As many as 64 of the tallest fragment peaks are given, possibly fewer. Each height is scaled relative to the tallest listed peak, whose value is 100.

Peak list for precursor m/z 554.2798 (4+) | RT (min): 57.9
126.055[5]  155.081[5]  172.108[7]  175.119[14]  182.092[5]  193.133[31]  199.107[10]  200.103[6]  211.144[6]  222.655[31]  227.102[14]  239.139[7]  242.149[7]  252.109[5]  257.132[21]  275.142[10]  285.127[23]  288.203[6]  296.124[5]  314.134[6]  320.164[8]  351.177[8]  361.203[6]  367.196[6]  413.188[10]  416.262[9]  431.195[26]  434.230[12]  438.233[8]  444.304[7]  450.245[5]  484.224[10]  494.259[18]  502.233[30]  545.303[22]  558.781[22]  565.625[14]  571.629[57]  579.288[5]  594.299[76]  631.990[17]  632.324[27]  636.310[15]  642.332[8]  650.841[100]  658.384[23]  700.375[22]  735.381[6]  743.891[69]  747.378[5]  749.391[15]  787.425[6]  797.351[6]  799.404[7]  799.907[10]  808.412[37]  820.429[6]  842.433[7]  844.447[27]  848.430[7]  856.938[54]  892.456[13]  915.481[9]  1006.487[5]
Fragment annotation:
  172.108 int. QA-CO
  175.119 y1+
  199.107 int. PE-CO
  200.103 int. QA
  222.655 y3++
  227.102 int. PE
  239.139 b2-CH4SO+
  242.149 int. LQ
  275.142 a2+
  285.127 b2-H2O+
  296.124 int. PES-H2O
  314.134 int. PES
  367.196 b3-CH4SO+
  413.188 b3-H2O+
  431.195 b3+
  434.230 y10+++
  438.233 b4-CH4SO+
  444.304 y3+
  484.224 b4-H2O+
  494.259 y7++
  502.233 b4+
  558.781 y8++
  571.629 y14+++
  594.299 y9++
  642.332 y10-NH3++
  650.841 y10++
  700.375 y11++
  735.381 y12-NH3++
  743.891 y12++
  797.351 b7-H2O+
  799.404 y13-H2O++
  799.907 y13-NH3++
  808.412 y13++
  848.430 y14-NH3++
  856.938 y14++
  892.456 y15++
Likeliest peptide: [+42.0106]-M[+15.9949]LQAPESVLAEHYQDLRR [75%]
Neutral mass: 2213.090 Da

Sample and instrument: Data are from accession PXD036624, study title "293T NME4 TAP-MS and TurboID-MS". Taxon: Homo sapiens. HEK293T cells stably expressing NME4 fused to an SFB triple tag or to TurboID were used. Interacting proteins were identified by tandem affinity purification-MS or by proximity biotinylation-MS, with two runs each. Sample details: strain: HEK293T; material: cells; treatment: bait: NME4. Digestion protease: trypsin. Data were collected with HCD fragmentation on Q Exactive HF.